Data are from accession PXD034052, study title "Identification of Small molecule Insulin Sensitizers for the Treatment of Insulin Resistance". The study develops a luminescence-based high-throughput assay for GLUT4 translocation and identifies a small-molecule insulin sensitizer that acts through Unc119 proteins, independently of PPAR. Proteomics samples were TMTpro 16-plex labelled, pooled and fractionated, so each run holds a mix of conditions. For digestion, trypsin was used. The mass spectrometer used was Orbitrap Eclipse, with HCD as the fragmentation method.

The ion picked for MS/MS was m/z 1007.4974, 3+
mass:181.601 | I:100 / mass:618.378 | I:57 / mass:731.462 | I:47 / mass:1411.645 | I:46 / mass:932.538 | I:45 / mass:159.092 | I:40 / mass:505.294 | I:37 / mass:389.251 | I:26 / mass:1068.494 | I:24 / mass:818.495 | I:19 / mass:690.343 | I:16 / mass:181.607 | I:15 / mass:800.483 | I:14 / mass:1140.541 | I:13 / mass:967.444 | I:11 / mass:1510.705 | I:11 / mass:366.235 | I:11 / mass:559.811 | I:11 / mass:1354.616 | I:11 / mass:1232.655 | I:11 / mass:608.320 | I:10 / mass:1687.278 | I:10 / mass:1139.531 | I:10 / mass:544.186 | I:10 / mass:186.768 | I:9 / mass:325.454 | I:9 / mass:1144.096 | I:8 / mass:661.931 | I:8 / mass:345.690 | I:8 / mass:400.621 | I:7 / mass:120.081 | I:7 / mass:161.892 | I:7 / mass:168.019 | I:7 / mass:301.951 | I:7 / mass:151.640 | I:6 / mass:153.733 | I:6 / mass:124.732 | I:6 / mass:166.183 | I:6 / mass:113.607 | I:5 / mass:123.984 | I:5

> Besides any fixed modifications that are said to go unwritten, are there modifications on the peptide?
Yes, namely a TMTpro tag on the N-terminus.

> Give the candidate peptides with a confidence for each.
[TMTpro]-AEILSNWNMFVGSQATNYGEDLTR - 99%

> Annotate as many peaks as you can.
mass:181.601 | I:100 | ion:unassigned / mass:618.378 | I:57 | ion:b3 / mass:731.462 | I:47 | ion:b4 / mass:1411.645 | I:46 | ion:y13 / mass:932.538 | I:45 | ion:b6 / mass:159.092 | I:40 | ion:imm. W / mass:505.294 | I:37 | ion:b2 / mass:389.251 | I:26 | ion:y3 / mass:1068.494 | I:24 | ion:y9 / mass:818.495 | I:19 | ion:b5 / mass:690.343 | I:16 | ion:y6 / mass:181.607 | I:15 | ion:unassigned / mass:800.483 | I:14 | ion:b5-H2O / mass:1140.541 | I:13 | ion:y10 iso1 / mass:967.444 | I:11 | ion:y8 / mass:1510.705 | I:11 | ion:y14 / mass:366.235 | I:11 | ion:unassigned / mass:559.811 | I:11 | ion:unassigned / mass:1354.616 | I:11 | ion:y12 / mass:1232.655 | I:11 | ion:b8 / mass:608.320 | I:10 | ion:unassigned / mass:1687.278 | I:10 | ion:unassigned / mass:1139.531 | I:10 | ion:y10 / mass:544.186 | I:10 | ion:unassigned / mass:186.768 | I:9 | ion:unassigned / mass:325.454 | I:9 | ion:unassigned / mass:1144.096 | I:8 | ion:unassigned / mass:661.931 | I:8 | ion:unassigned / mass:345.690 | I:8 | ion:unassigned / mass:400.621 | I:7 | ion:unassigned / mass:120.081 | I:7 | ion:imm. F / mass:161.892 | I:7 | ion:unassigned / mass:168.019 | I:7 | ion:unassigned / mass:301.951 | I:7 | ion:unassigned / mass:151.640 | I:6 | ion:unassigned / mass:153.733 | I:6 | ion:unassigned / mass:124.732 | I:6 | ion:unassigned / mass:166.183 | I:6 | ion:unassigned / mass:113.607 | I:5 | ion:unassigned / mass:123.984 | I:5 | ion:unassigned

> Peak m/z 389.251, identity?
The ion observed at m/z 389.251 is y3. It represents the last 3 residues (LTR), charge 1+.